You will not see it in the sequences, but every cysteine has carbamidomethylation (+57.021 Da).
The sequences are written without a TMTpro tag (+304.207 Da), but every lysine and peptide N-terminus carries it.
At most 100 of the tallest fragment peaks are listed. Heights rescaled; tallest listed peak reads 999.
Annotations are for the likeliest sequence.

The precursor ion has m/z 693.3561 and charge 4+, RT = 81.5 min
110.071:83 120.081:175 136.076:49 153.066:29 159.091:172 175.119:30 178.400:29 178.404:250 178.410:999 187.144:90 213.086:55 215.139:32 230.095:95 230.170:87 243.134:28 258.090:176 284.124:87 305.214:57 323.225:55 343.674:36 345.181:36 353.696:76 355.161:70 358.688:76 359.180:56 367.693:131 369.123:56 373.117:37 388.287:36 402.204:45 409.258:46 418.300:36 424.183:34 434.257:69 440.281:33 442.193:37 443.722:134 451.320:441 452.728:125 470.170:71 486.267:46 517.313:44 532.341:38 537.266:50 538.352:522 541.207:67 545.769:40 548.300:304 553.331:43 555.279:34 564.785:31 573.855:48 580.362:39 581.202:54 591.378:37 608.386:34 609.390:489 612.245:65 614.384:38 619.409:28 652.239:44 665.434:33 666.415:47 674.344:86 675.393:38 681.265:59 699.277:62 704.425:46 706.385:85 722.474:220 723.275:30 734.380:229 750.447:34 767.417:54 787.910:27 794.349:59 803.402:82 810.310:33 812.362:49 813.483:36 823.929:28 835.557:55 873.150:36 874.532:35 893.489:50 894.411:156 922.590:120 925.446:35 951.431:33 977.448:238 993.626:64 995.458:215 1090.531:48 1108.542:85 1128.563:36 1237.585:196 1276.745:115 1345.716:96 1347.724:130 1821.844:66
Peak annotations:
m/z 538.352: y2
m/z 609.390: y3
m/z 451.320: y1
m/z 548.300: b2
m/z 977.448: b5-H2O
m/z 734.380: b3
m/z 722.474: y4
m/z 995.458: b5
m/z 1237.585: b7
m/z 258.090: int. PC
m/z 159.091: Imm-W
m/z 894.411: b4
m/z 922.590: y6
m/z 1276.745: y10
m/z 230.095: int. PC-CO
m/z 187.144: int. TI-CO
m/z 284.124: int. PDA
m/z 1108.542: b6
m/z 706.385: a3
m/z 470.170: int. PCPD
m/z 355.161: int. PDAA
m/z 434.257: b1
m/z 541.207: int. PCPDA
m/z 612.245: int. PCPDAA
m/z 993.626: y7
m/z 305.214: intact tag
m/z 835.557: y5
m/z 213.086: int. PD
m/z 767.417: y12++
m/z 1090.531: b6-H2O
m/z 442.193: int. PDAAS
m/z 591.378: y3-H2O
m/z 373.117: int. CPD
m/z 555.279: int. PDAASL
m/z 215.139: int. TI
m/z 243.134: int. IE
What it could be: {"ENWCTIEPCPDAASLLASK": "near certain, 99%"}
Modifications: only the fixed ones; Mass error: -0.4 ppm; Explained intensity: 52%; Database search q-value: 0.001; Taxon: Homo sapiens; Precursor neutral mass: 2769.395 Da; Order not shown by the fragments: P8-C9, P10-A12

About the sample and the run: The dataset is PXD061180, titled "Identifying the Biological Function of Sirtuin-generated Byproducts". organism=Homo sapiens. The sample: strain: HCT116; material: cell lysate; extract: soluble fraction after 48-58 °C heat gradient; multiplexed treatments: water control, O-acetyl-ADP-ribose, ADP-ribose, nicotinamide, NAD, AMP (1 mM each). Protease: trypsin. Recorded with HCD fragmentation (instrument: Orbitrap Fusion Lumos).